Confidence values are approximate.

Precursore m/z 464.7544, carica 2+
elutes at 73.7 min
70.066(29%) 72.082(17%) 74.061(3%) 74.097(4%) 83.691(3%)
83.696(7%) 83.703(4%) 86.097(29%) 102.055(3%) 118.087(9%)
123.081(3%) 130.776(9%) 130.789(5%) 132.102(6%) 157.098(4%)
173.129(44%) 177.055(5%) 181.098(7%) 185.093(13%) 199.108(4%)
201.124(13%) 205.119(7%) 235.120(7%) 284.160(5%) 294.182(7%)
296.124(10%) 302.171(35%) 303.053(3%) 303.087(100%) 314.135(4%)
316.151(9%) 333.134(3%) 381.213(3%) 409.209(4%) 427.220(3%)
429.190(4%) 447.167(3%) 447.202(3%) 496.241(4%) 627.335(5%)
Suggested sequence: SLDPTLPSV
P(correct): 0.99
Intensity explained: 58% | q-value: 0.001 | From protein: Probable E3 ubiquitin-protein ligase HERC1 (HERC1, Q15751) | Measured neutral mass: 927.494 Da | Stretches of unproven order: S1-L2, P4-L6
Peak labels:
m/z 70.07: Imm-P
m/z 72.08: Imm-V
m/z 74.06: Imm-T
m/z 86.10: Imm-L/I
m/z 118.09: y1
m/z 157.10: int. PS-CO
m/z 173.13: a2
m/z 181.10: int. PT-H2O
m/z 185.09: int. PS
m/z 199.11: int. PT
m/z 201.12: b2
m/z 205.12: y2
m/z 284.16: y3-H2O
m/z 296.12: int. DPT-H2O
m/z 302.17: y3
m/z 314.14: int. DPT
m/z 316.15: b3
m/z 427.22: int. LDPT
m/z 496.24: b5-H2O
m/z 627.34: b6

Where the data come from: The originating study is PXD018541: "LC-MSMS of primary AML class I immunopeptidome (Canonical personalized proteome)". Species: Homo sapiens. Digestion: none; peptides measured without protease treatment. Note that the instrument was Q Exactive HF.